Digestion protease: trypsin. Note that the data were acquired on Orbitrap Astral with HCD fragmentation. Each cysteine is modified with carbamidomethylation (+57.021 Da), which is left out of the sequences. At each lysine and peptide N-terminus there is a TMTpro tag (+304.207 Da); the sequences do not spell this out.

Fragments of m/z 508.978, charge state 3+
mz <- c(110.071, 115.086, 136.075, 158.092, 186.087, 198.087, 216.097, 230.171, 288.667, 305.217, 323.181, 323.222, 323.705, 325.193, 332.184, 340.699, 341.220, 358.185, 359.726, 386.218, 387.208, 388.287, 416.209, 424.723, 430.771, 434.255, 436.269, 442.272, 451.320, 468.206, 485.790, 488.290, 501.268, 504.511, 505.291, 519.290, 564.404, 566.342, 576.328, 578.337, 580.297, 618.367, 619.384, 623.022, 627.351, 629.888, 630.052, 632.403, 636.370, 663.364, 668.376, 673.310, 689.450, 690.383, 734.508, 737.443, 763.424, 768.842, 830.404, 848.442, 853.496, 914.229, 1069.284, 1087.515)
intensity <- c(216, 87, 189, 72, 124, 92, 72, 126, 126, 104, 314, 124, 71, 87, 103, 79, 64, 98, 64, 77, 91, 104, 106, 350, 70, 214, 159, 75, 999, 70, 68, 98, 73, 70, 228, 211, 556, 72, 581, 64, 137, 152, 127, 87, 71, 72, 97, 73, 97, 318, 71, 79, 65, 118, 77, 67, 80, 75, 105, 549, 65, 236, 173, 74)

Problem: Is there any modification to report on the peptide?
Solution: No modification to report.

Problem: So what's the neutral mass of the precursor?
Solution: 1523.912 Da. Working: subtract the proton mass 1.00728 from the m/z, then multiply by 3.

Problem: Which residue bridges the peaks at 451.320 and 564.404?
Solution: The gap amounts to 113.084; the matching residue is leucine or isoleucine (L/I) at residue mass 113.084.

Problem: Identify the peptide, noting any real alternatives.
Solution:
#1 EAASQGLLK [near certain, 99%]

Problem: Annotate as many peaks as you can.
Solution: 451.320 [y1]; 576.328 [b3]; 564.404 [y2]; 848.442 [b6]; 663.364 [b4]; 505.291 [b2]; 434.255 [b1]; 734.508 [y4]

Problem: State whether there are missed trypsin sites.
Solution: No site was missed.

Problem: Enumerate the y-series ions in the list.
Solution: y1, y2 and y4.

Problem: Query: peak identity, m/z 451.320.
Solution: m/z 451.320 is labelled y1, which refers to the last residue (K), charge 1+.

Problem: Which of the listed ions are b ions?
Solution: b1, b2, b3, b4 and b6.